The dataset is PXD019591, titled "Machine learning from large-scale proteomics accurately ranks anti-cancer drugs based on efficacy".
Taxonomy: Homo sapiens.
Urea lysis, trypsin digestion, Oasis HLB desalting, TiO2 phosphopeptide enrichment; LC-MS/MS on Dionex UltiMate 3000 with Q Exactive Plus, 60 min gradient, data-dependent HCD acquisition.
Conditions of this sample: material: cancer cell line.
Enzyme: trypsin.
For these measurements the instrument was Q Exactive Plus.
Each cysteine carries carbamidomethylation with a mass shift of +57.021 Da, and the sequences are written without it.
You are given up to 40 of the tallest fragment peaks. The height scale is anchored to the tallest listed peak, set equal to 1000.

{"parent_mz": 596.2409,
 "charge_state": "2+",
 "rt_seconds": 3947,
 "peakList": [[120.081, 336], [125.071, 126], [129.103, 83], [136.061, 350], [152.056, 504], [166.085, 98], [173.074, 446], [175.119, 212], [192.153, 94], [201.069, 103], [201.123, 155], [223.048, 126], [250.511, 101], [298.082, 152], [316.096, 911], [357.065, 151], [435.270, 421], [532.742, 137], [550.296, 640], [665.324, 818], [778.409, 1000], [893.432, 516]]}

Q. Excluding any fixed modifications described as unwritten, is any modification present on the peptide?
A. Yes, the following: phosphorylation on S1.

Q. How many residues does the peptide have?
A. Residue count: 9.

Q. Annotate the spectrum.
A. 120.08 [F immonium]; 175.12 [y1]; 201.07 [b2-H3PO4]; 316.10 [b3-H3PO4]; 435.27 [y3]; 550.30 [y4]; 665.32 [y5]; 778.41 [y6]; 893.43 [y7]

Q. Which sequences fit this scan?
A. S(ph)MDIDDFIR, very high